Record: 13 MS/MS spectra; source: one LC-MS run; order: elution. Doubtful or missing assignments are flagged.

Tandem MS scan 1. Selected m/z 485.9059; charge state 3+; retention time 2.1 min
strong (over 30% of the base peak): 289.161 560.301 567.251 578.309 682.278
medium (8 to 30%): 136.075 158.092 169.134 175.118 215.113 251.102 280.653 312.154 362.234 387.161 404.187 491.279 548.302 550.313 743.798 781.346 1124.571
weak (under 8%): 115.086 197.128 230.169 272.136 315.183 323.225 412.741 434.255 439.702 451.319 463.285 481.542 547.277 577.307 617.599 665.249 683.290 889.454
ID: (tmtpro)-GESPVDYDGGR
How sure: very high
Other candidates: -
Interpreted peaks: y1 = 175.118; y3 = 289.161; y4 = 404.187; y5 = 567.251; y6 = 682.278; y7 = 781.346; y8^2 = 439.702; b1 = 362.234; b2 = 491.279; b3 = 578.309; b6 = 889.454; y1-17 = 158.092; y2-17 = 215.113; y3-17 = 272.136; y4-17 = 387.161; y6-17 = 665.249; b3-18 = 560.301; a2 = 463.285; a3 = 550.313; internal PV-28 = 169.134; internal PV = 197.128; internal PVD = 312.154; immonium Y = 136.075

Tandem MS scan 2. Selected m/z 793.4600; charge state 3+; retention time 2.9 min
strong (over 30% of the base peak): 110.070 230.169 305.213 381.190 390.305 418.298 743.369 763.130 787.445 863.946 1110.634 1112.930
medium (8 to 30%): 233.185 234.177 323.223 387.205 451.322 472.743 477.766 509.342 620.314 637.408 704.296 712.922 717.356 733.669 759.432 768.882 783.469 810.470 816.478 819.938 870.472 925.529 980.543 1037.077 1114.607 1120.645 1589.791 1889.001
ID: unidentified

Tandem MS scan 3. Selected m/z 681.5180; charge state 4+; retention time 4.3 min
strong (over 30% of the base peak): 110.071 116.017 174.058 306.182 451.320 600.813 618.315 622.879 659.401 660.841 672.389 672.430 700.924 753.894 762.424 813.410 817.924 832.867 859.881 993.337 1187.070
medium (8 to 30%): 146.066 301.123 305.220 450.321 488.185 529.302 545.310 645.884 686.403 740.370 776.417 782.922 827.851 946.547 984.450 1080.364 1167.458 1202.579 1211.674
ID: (ac)-MDPETC(cam)PC(cam)PSGGSC(cam)TC(cam)ADSC(cam)K(tmtpro)
How sure: low
Other candidates: -
Interpreted peaks: y1 = 451.320; y2^2 = 306.182; y4 = 813.410; b1 = 174.058; a1 = 146.066

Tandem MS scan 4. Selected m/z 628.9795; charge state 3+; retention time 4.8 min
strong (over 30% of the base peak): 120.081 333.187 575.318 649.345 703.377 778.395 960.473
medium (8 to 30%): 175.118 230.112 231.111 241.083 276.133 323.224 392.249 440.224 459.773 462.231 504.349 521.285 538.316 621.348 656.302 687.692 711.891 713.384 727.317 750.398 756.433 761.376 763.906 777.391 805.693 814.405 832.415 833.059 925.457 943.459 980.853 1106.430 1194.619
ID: (tmtpro)-SEQEFQEQLESAR
How sure: very high
Other candidates: -
Interpreted peaks: y1 = 175.118; y3 = 333.187; y4 = 462.231; y5 = 575.318; y6 = 703.377; y7 = 832.415; y8 = 960.473; b1 = 392.249; b2 = 521.285; b3 = 649.345; b4 = 778.395; b5 = 925.457; y7-18 = 814.405; y8-17 = 943.459; b4-17 = 761.376; a3 = 621.348; a4 = 750.398; internal FQ = 276.133; immonium F = 120.081

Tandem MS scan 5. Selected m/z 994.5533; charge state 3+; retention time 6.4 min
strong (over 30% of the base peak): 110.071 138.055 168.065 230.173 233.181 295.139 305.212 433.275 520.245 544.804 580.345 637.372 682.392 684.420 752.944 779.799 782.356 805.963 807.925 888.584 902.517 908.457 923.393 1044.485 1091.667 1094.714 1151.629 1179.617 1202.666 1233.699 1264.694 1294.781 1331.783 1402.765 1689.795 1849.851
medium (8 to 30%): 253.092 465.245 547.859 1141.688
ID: (tmtpro)-QFTPC(cam)QLLADHANSPNK(tmtpro)K(tmtpro)
How sure: low
Other candidates: -
Interpreted peaks: y4 = 1094.714; y4^2 = 547.859; b1 = 433.275; b2 = 580.345; b7 = 1179.617; a7 = 1151.629; immonium H = 110.071; intact tag = 305.212

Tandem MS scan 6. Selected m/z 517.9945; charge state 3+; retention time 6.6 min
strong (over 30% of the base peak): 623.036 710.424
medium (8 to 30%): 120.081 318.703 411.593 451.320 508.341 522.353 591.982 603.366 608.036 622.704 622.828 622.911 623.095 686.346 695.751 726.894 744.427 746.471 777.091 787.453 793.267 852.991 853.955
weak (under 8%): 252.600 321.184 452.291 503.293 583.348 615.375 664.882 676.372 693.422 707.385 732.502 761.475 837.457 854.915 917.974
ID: (tmtpro)-QISLIGQGK(tmtpro)
How sure: high
Other candidates: -
Interpreted peaks: y1 = 451.320; y2 = 508.341; y3^2 = 318.703; y4 = 693.422; b4 = 746.471; b3-18 = 615.375

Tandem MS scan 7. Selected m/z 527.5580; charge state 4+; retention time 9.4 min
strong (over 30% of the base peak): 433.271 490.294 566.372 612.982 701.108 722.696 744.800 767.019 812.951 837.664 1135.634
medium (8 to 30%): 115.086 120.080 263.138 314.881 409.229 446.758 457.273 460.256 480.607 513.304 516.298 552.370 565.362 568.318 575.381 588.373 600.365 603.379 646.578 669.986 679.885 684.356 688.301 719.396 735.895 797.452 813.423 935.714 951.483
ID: (tmtpro)-QGILGAQPQLIFQPHR
How sure: high
Other candidates: -
Interpreted peaks: y3 = 409.229; y5 = 684.356; y9 = 1135.634; y9^2 = 568.318; b1 = 433.271; b2 = 490.294; b3 = 603.379; a3 = 575.381; immonium F = 120.080

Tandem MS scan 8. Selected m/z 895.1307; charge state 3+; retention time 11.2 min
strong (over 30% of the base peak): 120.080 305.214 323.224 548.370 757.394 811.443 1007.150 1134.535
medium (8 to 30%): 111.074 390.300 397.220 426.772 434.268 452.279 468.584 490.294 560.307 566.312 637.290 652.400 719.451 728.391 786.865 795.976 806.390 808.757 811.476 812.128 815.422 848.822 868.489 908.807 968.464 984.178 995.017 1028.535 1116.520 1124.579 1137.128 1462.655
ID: unknown

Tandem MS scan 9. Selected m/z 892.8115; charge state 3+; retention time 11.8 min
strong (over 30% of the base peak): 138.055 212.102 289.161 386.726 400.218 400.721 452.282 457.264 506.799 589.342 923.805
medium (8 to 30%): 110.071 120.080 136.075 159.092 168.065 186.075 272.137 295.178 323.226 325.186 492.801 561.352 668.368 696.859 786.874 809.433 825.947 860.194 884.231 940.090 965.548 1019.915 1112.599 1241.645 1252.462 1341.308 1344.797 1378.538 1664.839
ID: (tmtpro)-FHPNLVVGGTYSGQIVLWDNR
How sure: high
Other candidates: -
Interpreted peaks: y2 = 289.161; y15 = 1664.839; b1 = 452.282; b2 = 589.342; b2^2 = 295.178; b4^2 = 400.721; b5^2 = 457.264; b6^2 = 506.799; y2-17 = 272.137; a2 = 561.352; internal PN = 212.102; internal PNL = 325.186; immonium H = 110.071; immonium F = 120.080; immonium Y = 136.075; immonium W = 159.092

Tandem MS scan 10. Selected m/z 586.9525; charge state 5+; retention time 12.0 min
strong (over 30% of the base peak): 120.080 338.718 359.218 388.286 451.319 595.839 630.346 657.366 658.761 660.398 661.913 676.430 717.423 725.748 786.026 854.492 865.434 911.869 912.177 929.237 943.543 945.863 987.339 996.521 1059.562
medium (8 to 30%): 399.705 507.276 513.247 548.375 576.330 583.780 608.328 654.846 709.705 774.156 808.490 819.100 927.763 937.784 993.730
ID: (tmtpro)-YIINTADISTVIVDK(tmtpro)PQK(tmtpro)
How sure: low
Other candidates: -
Interpreted peaks: y1 = 451.319; y3 = 676.430; y3^2 = 338.718; y6^2 = 661.913; b4 = 808.490

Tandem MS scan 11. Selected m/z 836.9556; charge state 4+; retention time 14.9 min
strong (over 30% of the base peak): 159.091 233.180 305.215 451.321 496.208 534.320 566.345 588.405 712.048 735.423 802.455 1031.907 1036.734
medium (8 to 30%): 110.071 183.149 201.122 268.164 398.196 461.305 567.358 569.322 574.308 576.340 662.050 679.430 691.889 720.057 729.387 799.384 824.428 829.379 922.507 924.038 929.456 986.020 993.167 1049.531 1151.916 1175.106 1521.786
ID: (tmtpro)-QTVTSTPC(cam)WIELHLNGPLQWLDK(tmtpro)
How sure: high
Other candidates: -
Interpreted peaks: y1 = 451.321; y2 = 566.345; y3 = 679.430; b2 = 534.320; b6 = 922.507; b14^2 = 986.020; y10-18^2 = 735.423; internal GPL = 268.164; internal PC(cam)WIEL = 799.384; immonium H = 110.071; immonium W = 159.091; intact tag = 305.215

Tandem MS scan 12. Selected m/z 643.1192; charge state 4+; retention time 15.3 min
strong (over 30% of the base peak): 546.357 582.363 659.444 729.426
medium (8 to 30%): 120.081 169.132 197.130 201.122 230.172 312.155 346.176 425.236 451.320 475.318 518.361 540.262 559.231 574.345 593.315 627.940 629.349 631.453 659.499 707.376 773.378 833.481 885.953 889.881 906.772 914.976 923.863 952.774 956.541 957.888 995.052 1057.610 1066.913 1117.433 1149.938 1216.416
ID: (tmtpro)-GIAIPVDLDSQVNTLFMK(tmtpro)
How sure: high
Other candidates: -
Interpreted peaks: y1 = 451.320; y2 = 582.363; y3 = 729.426; y6 = 1057.610; b2 = 475.318; b3 = 546.357; b4 = 659.444; a3 = 518.361; internal PV-28 = 169.132; internal PV = 197.130; internal PVD = 312.155; internal IPVD = 425.236; immonium F = 120.081

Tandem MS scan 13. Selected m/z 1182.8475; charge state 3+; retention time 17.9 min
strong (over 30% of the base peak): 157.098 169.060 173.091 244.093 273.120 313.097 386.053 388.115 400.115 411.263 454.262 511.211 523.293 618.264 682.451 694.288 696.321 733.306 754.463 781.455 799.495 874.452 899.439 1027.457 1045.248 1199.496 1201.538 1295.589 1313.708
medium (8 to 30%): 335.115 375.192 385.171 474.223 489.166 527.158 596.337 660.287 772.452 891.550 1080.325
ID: unassigned

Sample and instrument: Species of origin: Homo sapiens. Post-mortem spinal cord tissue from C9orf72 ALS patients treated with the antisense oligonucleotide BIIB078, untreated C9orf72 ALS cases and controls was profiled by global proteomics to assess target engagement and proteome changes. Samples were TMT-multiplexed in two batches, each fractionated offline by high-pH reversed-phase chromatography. Recorded for this sample: run type: fraction series; material: spinal cord tissue; extract: high-pH reversed-phase peptide fraction; fraction: 24. Enzymatic digestion was performed using trypsin. The instrument in this experiment was Orbitrap Astral; ions were fragmented by HCD.